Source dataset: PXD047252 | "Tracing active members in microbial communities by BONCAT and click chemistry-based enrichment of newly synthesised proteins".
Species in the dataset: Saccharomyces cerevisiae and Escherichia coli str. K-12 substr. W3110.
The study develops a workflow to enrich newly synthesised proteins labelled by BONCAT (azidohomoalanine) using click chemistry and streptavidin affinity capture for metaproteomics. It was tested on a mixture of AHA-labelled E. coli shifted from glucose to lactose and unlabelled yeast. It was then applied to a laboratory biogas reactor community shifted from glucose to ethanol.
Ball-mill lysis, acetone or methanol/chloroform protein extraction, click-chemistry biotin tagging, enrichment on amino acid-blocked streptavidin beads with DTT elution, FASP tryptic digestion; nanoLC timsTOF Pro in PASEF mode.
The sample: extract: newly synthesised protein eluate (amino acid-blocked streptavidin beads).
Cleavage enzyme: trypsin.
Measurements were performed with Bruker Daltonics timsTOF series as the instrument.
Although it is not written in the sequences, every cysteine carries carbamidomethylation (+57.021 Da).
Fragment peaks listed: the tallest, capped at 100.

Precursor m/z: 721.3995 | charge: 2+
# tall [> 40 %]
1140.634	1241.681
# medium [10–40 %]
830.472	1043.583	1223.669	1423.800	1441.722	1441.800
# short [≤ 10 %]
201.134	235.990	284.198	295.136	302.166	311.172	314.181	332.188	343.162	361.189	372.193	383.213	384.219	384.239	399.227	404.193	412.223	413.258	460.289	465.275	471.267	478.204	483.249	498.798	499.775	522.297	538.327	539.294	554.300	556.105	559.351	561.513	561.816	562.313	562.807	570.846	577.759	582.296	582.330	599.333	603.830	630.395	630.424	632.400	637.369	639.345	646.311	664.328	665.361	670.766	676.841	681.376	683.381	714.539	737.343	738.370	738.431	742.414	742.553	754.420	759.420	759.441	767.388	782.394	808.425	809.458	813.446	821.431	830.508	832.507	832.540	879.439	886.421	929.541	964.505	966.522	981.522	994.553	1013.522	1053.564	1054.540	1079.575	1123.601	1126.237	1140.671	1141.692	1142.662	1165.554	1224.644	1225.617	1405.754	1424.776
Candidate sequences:
1. TVTPNVAEAVKNAK [0.99]
Calculated mass: 1440.7936 Da; Mass error: -6.4 ppm; Matched intensity: 67%; Protein match: Large ribosomal subunit protein uL1 (rplA, P0A7L2); Position in protein: 144-157; Taxon: Escherichia coli
Explained peaks: 332.19 y(3), 460.29 y(4), 559.35 y(5), 630.40 y(6), 759.44 y(7), 830.47 y(8), 929.54 y(9), 465.28 y(9)^2, 1043.58 y(10), 522.30 y(10)^2, 1140.63 y(11), 1241.68 y(12), 302.17 b(3), 399.23 b(4), 683.38 b(7), 1224.64 b(12), 314.18 y(3)-18, 742.41 y(7)-17, 813.45 y(8)-17, 1123.60 y(11)-17, 561.82 y(11)-18^2, 562.31 y(11)-17^2, 1223.67 y(12)-18, 665.36 b(7)-18, 964.51 b(10)-18, 603.83 b(12)-18^2, 639.35 b(13)-18^2, 1441.80 parent, 311.17 internal PNV